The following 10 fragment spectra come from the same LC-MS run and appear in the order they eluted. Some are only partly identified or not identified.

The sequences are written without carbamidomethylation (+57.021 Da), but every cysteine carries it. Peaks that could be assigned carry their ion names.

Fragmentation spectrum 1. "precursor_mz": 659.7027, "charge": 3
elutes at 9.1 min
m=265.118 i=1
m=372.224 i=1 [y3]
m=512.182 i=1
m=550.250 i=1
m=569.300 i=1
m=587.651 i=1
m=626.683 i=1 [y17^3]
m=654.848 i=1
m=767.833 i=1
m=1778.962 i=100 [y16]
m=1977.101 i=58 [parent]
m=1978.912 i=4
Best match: VVPTTQKPEPEKTAVPQK
Match probability: 0.60
Measured neutral mass: 1976.086 Da

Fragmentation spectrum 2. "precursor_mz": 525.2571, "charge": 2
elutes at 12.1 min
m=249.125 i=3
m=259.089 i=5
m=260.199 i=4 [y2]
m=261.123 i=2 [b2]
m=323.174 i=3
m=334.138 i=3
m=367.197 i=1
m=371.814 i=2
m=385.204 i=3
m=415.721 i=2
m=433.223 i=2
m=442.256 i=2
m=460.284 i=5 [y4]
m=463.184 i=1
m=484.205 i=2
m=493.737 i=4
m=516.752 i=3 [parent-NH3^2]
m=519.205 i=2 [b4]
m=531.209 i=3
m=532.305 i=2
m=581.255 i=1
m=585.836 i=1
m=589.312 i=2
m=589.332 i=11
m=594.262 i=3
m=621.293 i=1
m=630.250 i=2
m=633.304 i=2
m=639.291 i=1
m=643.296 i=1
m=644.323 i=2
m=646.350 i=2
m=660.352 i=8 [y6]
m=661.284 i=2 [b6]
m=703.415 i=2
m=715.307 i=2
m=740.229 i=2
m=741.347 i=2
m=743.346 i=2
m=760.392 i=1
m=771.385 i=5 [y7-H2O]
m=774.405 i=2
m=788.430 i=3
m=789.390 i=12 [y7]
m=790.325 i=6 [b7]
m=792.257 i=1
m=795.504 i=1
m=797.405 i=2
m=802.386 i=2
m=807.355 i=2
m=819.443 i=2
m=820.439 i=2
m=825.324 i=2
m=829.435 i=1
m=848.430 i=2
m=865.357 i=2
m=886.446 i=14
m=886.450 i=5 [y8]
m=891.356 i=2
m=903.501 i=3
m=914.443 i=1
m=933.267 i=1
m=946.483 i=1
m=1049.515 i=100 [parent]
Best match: YPEEAAELK
Match probability: 0.99
Molecular formula: C47H72N10O17
Measured neutral mass: 1048.500 Da

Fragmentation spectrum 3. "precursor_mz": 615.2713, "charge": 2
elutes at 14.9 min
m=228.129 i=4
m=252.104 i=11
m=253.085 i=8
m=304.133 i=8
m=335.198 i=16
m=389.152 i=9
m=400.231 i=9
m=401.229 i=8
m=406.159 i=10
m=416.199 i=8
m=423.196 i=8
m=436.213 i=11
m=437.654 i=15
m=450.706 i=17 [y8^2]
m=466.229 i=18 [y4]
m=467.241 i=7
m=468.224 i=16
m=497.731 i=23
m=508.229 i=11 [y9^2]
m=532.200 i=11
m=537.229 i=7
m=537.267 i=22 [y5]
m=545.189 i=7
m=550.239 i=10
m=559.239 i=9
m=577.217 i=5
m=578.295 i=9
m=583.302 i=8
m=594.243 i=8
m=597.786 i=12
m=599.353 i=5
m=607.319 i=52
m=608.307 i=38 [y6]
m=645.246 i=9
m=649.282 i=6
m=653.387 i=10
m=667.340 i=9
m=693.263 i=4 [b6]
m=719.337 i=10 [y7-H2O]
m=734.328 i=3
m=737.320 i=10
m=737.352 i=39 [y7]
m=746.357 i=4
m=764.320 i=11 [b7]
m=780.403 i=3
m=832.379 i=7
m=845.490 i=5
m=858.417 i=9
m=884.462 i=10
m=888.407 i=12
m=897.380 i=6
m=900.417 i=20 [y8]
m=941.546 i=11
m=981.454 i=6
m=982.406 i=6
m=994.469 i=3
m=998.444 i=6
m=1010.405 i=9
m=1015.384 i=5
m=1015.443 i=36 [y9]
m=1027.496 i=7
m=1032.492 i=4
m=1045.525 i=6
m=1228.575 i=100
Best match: DVDYEAAM(+15.99)ATK
Match probability: 0.99
Molecular formula: C51H80N12O21S
Measured neutral mass: 1228.528 Da

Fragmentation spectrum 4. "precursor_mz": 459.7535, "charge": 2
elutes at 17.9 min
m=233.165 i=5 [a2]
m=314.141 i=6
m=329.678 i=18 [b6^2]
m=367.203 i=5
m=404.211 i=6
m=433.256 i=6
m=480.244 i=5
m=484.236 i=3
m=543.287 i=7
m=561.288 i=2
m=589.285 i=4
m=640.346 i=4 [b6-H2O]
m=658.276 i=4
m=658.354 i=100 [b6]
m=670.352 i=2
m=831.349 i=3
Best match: LFDPKGNK
Match probability: 0.60
Measured neutral mass: 917.492 Da

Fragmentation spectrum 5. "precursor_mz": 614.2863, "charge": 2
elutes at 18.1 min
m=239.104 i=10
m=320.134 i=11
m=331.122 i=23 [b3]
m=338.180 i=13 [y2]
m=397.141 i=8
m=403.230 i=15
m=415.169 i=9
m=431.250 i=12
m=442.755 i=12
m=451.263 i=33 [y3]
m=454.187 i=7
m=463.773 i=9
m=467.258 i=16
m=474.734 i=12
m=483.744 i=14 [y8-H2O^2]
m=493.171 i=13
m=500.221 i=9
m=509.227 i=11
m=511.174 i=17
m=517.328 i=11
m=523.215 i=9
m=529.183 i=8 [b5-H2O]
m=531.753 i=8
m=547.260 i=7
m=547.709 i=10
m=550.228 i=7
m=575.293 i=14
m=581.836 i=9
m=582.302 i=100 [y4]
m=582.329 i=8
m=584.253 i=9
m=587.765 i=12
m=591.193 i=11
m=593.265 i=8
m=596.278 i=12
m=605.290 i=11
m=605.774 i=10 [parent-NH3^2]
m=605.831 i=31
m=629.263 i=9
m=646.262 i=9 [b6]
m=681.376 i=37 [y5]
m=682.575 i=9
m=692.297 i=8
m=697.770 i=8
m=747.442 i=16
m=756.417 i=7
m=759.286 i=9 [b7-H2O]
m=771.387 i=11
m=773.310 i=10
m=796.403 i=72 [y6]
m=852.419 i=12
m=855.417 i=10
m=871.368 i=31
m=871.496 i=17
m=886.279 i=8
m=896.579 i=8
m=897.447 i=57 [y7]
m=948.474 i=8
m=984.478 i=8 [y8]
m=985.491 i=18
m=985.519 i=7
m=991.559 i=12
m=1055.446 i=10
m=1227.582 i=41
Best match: ENSTDVMLYR
Match probability: 0.99
Molecular formula: C51H82N14O19S
Measured neutral mass: 1226.558 Da

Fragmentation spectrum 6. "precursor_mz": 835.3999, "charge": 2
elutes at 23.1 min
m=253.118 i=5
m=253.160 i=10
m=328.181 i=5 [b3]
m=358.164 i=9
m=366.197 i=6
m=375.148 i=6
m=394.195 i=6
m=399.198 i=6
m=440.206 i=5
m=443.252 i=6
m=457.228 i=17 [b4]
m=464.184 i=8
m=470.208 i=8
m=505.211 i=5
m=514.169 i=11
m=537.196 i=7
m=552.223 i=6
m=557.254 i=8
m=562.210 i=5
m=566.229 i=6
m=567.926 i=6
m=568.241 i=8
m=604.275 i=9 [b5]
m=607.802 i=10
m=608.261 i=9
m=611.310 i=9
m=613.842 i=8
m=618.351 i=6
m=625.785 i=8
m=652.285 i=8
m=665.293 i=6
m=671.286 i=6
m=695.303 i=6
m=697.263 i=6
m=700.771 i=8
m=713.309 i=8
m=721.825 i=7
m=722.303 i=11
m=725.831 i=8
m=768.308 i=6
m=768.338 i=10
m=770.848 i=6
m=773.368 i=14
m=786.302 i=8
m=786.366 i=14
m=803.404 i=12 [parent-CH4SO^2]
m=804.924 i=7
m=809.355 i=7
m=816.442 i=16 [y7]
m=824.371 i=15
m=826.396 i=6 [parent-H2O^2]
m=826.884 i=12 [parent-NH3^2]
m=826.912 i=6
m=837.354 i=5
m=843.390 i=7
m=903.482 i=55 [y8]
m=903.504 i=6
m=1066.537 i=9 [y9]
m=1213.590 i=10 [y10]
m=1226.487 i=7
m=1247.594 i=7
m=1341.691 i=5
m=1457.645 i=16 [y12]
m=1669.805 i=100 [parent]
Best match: VLDEM(+15.99)YSAQDELIK
Match probability: 0.90
Molecular formula: C72H116N16O27S
Measured neutral mass: 1668.785 Da

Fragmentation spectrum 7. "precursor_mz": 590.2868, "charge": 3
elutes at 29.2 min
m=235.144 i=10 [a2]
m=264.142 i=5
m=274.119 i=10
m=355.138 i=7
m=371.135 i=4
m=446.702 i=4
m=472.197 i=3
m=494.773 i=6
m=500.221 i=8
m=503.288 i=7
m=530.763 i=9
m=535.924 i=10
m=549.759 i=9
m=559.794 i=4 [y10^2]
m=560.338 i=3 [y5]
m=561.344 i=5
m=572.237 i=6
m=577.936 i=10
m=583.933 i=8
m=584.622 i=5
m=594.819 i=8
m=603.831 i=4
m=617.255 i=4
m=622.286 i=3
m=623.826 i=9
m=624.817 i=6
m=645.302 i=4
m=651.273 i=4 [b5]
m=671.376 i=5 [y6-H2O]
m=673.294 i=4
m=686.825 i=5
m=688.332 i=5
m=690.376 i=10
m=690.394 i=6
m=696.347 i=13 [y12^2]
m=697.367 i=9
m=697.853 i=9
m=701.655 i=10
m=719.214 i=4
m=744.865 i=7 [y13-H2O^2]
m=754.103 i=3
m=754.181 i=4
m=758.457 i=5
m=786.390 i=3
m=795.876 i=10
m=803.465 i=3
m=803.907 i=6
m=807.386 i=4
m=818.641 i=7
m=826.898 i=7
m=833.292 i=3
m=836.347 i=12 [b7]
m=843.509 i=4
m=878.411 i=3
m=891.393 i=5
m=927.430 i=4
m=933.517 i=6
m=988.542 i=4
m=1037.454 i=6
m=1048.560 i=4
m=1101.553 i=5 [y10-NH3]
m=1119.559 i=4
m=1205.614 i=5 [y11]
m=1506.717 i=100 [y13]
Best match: YVDWSANMLEGEVKK
Match probability: 0.90
Molecular formula: C79H121N19O25S
Measured neutral mass: 1767.839 Da

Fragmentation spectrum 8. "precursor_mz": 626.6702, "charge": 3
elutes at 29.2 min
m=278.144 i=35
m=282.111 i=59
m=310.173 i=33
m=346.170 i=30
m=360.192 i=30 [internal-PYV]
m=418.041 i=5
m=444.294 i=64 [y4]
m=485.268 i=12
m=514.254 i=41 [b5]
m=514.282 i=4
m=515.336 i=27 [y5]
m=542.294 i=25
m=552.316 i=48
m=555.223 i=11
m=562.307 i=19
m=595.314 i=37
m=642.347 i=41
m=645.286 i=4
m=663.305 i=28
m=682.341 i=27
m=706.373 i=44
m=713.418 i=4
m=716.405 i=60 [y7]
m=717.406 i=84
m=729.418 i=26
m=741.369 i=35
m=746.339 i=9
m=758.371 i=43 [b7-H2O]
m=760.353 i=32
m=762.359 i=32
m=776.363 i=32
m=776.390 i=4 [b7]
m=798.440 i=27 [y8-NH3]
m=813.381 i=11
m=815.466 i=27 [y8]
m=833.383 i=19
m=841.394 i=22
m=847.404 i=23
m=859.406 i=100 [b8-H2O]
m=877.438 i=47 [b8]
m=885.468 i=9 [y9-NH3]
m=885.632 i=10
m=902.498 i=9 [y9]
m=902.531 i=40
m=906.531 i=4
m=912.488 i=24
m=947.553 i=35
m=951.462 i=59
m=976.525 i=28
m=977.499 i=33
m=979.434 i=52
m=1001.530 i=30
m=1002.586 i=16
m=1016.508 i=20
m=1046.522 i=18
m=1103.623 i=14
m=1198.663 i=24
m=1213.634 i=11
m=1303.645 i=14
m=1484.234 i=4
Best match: ITSDPYVTVSVSNAVVAR
Match probability: 0.90
Molecular formula: C82H136N22O28
Measured neutral mass: 1876.989 Da

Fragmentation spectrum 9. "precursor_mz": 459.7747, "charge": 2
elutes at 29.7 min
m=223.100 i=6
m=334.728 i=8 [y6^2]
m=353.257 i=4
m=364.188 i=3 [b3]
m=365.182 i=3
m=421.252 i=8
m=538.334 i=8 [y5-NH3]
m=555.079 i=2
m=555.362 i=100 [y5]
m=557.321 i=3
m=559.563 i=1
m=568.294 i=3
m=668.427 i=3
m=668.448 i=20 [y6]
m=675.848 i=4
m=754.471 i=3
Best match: SYLPLGIR
Match probability: 0.90
Molecular formula: C43H71N11O11
Measured neutral mass: 917.535 Da

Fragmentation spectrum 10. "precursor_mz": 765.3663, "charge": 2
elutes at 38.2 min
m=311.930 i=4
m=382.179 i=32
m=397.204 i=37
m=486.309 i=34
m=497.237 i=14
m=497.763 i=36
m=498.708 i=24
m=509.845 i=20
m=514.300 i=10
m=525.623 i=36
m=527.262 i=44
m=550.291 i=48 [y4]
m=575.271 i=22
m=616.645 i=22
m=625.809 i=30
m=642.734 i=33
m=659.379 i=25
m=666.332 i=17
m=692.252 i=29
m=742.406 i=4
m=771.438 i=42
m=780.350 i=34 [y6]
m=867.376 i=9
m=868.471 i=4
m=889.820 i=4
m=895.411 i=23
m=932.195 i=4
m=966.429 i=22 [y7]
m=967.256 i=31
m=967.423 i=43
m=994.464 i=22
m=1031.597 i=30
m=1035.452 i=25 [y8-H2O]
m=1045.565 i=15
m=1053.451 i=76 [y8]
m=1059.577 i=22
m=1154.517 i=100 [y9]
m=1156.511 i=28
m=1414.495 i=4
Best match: VYITSWDDFVER
Match probability: 0.90
Molecular formula: C71H100N16O22
Measured neutral mass: 1528.718 Da

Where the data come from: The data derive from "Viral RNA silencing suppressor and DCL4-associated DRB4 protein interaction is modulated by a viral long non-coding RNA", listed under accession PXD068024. Species: Nicotiana benthamiana. The study searches for host protein partners of the beet necrotic yellow vein virus silencing suppressor p14 in Nicotiana benthamiana leaves. Partners were captured by anti-Flag immunoprecipitation of transiently expressed Flag-p14 (against untagged p14) and by TurboID proximity labelling of TurboID-EYFP-p14 (against TurboID-EYFP), three biological replicates per construct, followed by LC-MS/MS. Sample details: material: leaf; treatment: TurboID-EYFP-p14 (bait); extract: streptavidin enrichment of biotinylated proteins; dose: 200 µM biotin; time: 40 h post-infiltration plus 6 h biotin; method: timsTOF Pro 2, DDA. Peptides were produced with trypsin as the protease.